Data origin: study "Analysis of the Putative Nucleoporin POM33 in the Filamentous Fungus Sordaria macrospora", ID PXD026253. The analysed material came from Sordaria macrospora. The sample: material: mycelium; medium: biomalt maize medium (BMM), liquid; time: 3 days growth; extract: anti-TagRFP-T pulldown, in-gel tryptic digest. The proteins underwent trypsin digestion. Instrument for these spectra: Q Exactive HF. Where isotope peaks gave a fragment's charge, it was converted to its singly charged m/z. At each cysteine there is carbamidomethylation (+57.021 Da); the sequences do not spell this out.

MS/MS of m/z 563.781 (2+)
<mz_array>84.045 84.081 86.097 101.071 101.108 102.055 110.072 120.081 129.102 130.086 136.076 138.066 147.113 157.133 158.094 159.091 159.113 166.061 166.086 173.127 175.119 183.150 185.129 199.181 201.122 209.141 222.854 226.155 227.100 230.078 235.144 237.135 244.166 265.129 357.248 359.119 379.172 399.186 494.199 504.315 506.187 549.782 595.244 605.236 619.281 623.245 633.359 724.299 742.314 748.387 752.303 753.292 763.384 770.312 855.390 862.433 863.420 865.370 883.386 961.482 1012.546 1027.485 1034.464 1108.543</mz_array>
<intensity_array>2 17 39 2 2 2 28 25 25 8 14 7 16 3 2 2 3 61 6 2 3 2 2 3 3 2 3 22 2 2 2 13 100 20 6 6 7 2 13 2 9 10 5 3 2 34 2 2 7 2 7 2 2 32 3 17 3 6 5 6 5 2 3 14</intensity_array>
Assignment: [+27.9949]-HVNDEFLPK [good, 90%]
Calculated monoisotopic mass: 1125.5455 Da
Explained intensity: 85%
Bond coverage: 8 of 8
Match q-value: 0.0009
Species: Sordaria macrospora
Neutral mass: 1125.547 Da
Labelled peaks: 147.113 is y1; 244.166 is y2; 357.248 is y3; 504.315 is y4; 633.359 is y5; 748.387 is y6; 862.433 is y7; 961.482 is y8; 166.061 is b1; 265.129 is b2; 379.172 is b3; 494.199 is b4; 623.245 is b5; 770.312 is b6; 883.386 is b7; 129.102 is y1-H2O; 130.086 is y1-NH3; 226.155 is y2-H2O; 605.236 is b5-H2O; 752.303 is b6-H2O; 753.292 is b6-NH3; 865.370 is b7-H2O; 138.066 is a1; 237.135 is a2; 595.244 is a5; 742.314 is a6; 230.078 is int. ND; 359.119 is int. NDE; 506.187 is int. NDEF; 84.045 is Imm-E-H2O; 84.081 is Imm-K-NH3; 86.097 is Imm-L/I; 101.108 is Imm-K; 102.055 is Imm-E; 110.072 is Imm-H; 120.081 is Imm-F